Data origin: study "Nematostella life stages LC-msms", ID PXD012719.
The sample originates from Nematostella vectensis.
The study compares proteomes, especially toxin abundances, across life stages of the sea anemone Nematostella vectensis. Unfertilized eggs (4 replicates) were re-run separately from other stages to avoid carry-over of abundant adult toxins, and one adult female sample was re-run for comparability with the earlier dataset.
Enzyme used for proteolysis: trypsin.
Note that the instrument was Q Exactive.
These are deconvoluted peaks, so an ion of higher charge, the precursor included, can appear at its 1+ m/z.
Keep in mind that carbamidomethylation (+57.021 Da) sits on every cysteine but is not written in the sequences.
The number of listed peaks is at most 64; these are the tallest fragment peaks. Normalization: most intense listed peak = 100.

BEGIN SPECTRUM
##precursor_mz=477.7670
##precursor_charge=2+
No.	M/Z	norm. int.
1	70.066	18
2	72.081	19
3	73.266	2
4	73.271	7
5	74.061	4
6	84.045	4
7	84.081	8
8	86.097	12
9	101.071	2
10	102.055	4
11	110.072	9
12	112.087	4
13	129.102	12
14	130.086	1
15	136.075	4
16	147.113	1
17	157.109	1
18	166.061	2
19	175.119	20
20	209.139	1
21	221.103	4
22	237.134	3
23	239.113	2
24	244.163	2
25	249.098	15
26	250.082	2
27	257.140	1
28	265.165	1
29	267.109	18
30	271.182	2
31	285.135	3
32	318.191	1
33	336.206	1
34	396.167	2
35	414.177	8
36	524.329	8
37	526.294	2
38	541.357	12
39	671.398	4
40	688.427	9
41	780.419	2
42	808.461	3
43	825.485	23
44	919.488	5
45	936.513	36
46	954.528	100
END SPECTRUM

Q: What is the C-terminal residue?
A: Arginine (R).

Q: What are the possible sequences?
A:
#1 EHFPIRR [95%]

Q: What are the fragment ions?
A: 175.119 is y1 +R, 541.357 is y4 +PIR, 271.182 is y4^2+, 688.427 is y5 +F, 825.485 is y6 +H, 267.109 is b2 +EH, 414.177 is b3 +F, 780.419 is b6 +PIR, 157.109 is y1-H2O, 524.329 is y4-NH3, 671.398 is y5-NH3, 336.206 is y5-NH3^2+, 808.461 is y6-NH3, 249.098 is b2-H2O, 396.167 is b3-H2O, 102.055 is a1, 239.113 is a2, 954.528 is precursor, 257.140 is int. HF-CO, 285.135 is int. HF, 70.066 is Imm-P, 84.045 is Imm-E-H2O, 86.097 is Imm-L/I, 110.072 is Imm-H, 112.087 is Imm-R-NH3

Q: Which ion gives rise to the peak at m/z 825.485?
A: Assignment for m/z 825.485: y6, i.e. the last 6 residues (HFPIRR), charge 1+.

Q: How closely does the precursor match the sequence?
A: theoretical_mz=477.7670; error=-0.1 ppm.

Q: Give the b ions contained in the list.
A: b2, b3 and b6.

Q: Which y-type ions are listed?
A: y1, y4, y5 and y6.